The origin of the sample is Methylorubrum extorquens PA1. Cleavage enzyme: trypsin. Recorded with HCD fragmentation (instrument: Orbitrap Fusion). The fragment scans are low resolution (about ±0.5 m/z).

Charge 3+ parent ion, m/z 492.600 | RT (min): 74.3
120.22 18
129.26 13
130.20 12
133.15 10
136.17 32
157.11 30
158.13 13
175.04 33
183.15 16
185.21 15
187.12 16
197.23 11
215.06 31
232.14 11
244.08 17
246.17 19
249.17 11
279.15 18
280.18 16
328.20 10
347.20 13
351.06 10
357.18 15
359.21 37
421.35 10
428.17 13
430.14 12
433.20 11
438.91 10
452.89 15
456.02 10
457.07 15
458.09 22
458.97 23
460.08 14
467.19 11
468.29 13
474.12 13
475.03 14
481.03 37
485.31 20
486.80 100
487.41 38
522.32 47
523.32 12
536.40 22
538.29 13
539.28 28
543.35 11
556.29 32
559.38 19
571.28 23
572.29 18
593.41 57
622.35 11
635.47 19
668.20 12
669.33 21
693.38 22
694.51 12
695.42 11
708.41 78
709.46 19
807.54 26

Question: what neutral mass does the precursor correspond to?
That works out to 1474.778 Da: (m/z − 1.00728) × 3.

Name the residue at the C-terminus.
Arginine, symbol R.

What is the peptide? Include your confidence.
1. QIDQALVDAYLAR - 0.99

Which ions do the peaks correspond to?
parent-H2O(3+) 486.80; y6 708.41; y5 593.41; y4 522.32; y3 359.21; y1 175.04; Imm-Y 136.17; b5 556.29; y1-H2O 157.11; b5-NH3 539.28; y7 807.54; b6 669.33; b4 485.31; y6 isotope 709.46; y2 246.17; b10(2+) 559.38; b3 357.18; b5-H2O 538.29; y4 isotope 523.32

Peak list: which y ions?
y1, y2, y3, y4, y5, y6 and y7.